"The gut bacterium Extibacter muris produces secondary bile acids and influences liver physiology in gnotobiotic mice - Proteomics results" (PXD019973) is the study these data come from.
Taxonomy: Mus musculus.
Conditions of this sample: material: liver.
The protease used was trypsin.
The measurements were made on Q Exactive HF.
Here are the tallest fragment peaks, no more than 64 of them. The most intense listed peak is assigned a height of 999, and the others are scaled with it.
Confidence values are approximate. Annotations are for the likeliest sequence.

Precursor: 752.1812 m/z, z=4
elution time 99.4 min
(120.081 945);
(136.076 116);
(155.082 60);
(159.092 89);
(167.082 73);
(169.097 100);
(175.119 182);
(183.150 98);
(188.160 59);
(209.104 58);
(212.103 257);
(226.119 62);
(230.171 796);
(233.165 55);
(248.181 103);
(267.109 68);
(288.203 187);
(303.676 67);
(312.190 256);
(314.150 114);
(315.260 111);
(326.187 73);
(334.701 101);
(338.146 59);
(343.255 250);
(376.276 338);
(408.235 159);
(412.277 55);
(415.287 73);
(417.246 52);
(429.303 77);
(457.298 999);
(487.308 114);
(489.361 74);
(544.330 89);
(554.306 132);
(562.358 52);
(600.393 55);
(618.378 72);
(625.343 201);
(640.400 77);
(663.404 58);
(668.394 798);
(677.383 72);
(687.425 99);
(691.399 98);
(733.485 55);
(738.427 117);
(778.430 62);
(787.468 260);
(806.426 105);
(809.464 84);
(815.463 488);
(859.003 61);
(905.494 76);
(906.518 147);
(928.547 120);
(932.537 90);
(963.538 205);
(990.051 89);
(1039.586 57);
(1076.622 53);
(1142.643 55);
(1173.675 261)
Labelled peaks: y1+ +R 175.119, y2+ +L 288.203, y3+ +E 417.246, y4+ +H 554.306, y5+ +A 625.343, y6+ +L 738.427, y7+ +A 809.464, y8+ +P 906.518, y9+ +G 963.538, y10+ +L 1076.622, y11+ +P 1173.675, y14++ +GK[TMT6plex]E 859.003, y15++ +F 932.537, y16++ +D 990.051, y17++ +V 1039.586, b1+ +[TMT6plex]-L 343.255, b2+ +N 457.298, b4+ +PN 668.394, b5+ +F 815.463, b6+ +L 928.547, b8+ +VD 1142.643, a1+ 315.260, a2+ 429.303, a4+ 640.400, a5+ 787.468, int. GP 155.082, int. PA 169.097, int. AH 209.104, int. NP 212.103, int. GPA 226.119, int. HE 267.109, int. AHE 338.146, int. GK[TMT6plex] 415.287, int. K[TMT6plex]E 487.308, int. GK[TMT6plex]E 544.330, int. FGK[TMT6plex] 562.358, int. DFGK[TMT6plex] 677.383, int. FGK[TMT6plex]E 691.399, immonium F 120.081, intact tag 230.171
ID: [TMT6plex]-LNPNFLVDFGK[TMT6plex]EPLGPALAHELR 99%
PTMs: a TMT 6/10/11-plex tag on the N-terminus and a TMT 6/10/11-plex tag on K11
Molecular formula: C134[13C]8H223N33[15N]2O36
Precursor error: +1.8 ppm
Intensity explained: 77%
Backbone bonds with an ion: 19 of 22
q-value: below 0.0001
Order not fixed by the main ion series: P3-N4, G10-E12